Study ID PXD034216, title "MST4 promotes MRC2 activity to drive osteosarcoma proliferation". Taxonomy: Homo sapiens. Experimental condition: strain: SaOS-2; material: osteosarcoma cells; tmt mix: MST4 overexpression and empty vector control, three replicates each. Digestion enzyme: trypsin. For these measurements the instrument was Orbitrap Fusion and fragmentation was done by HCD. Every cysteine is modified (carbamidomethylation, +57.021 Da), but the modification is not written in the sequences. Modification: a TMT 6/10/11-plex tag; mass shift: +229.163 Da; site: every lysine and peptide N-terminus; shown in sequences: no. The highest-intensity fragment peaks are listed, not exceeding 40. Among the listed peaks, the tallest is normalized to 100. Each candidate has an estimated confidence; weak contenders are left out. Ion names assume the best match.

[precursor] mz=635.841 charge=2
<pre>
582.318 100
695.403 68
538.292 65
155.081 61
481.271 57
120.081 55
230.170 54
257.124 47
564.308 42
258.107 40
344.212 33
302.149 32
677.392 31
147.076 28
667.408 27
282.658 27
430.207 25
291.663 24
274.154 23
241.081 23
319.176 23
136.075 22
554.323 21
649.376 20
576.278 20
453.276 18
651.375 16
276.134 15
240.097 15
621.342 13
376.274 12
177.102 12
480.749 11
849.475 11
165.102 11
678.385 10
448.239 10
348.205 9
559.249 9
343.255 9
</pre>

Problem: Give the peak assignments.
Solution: b3 at 582.32, b4 at 695.40, int PG at 155.08, b2 at 481.27, imm F at 120.08, cleaved tag at 230.17, y2-H2O at 257.12, b3-H2O at 564.31, y2-NH3 at 258.11, b1 at 344.21, int PGF at 302.15, b4-H2O at 677.39, y1 at 147.08, a4 at 667.41, int PGFQ at 430.21, a3 at 554.32, y5 at 576.28, a2 at 453.28, int FQ at 276.13, b6 at 849.48, b4^2 at 348.21, y5-NH3 at 559.25

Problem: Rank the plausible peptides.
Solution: NHTIPGFQQ
Confidence in the match: 0.99